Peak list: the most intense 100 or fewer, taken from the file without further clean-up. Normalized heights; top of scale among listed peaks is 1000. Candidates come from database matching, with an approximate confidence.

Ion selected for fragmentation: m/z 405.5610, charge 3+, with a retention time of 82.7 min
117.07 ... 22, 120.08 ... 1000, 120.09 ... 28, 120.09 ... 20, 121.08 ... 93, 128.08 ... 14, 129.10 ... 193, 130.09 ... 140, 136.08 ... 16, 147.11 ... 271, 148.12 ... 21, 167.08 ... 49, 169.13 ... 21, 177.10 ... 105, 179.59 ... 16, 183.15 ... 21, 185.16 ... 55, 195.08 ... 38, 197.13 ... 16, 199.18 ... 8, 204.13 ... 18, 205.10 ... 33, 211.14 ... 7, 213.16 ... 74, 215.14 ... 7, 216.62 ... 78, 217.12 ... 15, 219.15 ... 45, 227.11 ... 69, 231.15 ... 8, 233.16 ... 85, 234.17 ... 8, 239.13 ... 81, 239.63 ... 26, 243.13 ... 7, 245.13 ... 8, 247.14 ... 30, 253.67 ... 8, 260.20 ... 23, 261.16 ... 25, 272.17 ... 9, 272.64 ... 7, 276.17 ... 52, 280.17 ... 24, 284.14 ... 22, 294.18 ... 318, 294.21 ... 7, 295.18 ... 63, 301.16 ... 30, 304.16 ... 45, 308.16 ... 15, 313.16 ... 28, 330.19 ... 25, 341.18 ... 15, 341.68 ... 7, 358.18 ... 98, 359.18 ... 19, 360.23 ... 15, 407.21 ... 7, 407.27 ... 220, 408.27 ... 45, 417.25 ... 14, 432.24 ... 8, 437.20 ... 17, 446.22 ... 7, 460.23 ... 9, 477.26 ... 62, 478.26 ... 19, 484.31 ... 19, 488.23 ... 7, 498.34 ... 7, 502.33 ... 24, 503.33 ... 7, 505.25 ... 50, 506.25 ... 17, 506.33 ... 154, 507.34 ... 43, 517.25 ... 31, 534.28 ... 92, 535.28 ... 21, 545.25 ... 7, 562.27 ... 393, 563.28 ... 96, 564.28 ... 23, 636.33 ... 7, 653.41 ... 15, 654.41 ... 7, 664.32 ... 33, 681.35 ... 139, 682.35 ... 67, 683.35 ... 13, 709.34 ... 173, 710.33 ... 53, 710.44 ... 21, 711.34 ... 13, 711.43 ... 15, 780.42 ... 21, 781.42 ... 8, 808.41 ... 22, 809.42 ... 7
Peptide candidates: {"[Carbamidomethyl]-SRGFGFVLFK": "75%"}
Measured neutral mass: 1213.661 Da
Marked peaks: y1 at 147.11, y2 at 294.18, y3 at 407.27, y3++ at 204.13, y4 at 506.33, y4++ at 253.67, y5 at 653.41, b2 at 301.16, b3 at 358.18, b3++ at 179.59, b4 at 505.25, b5 at 562.27, b6 at 709.34, b7 at 808.41, y1-H2O at 129.10, y1-NH3 at 130.09, y2-H2O at 276.17, b2-NH3 at 284.14, b4-NH3 at 488.23, b5-NH3 at 545.25, b5-H2O++ at 272.64, a1 at 117.07, a3 at 330.19, a4 at 477.26, a5 at 534.28, a6 at 681.35, a7 at 780.42, int GF-CO at 177.10, int VL-CO at 185.16, int GF at 205.10, int VL at 213.16, int FV-CO at 219.15, int LF-CO at 233.16, int FV at 247.14, int LF at 261.16, int GFV at 304.16, int FVL at 360.23, int GFVL at 417.25, imm. F at 120.08, imm. F isotope at 121.08, y1 isotope at 148.12, int LF-CO isotope at 234.17, y2 isotope at 295.18, b3 isotope at 359.18, y3 isotope at 408.27, a4 isotope at 478.26, b4 isotope at 506.25, y4 isotope at 507.34, a5 isotope at 535.28, b5 isotope at 563.28, b5 2nd isotope at 564.28, y5 isotope at 654.41, a6 isotope at 682.35, a6 2nd isotope at 683.35, a7 isotope at 781.42, b7 isotope at 809.42

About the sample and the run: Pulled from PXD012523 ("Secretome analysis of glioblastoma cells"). The sample derives from Homo sapiens. The study asks which proteins glioblastoma cells secrete under hypoxia in a PERK-dependent way. Conditioned serum-free media from LN308 cells were collected after 72 h under hypoxia or normoxia, with or without the PERK inhibitor GSK2606414, and analysed by label-free shotgun proteomics. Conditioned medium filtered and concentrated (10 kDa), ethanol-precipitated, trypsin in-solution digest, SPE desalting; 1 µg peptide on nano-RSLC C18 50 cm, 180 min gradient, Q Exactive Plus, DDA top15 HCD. Sample details: strain: LN308 glioblastoma cell line; material: conditioned medium (secretome); medium: serum-free DMEM; extract: ethanol-precipitated proteins, tryptic digest. Digestion of the proteins employed trypsin. Fragmentation was done with HCD.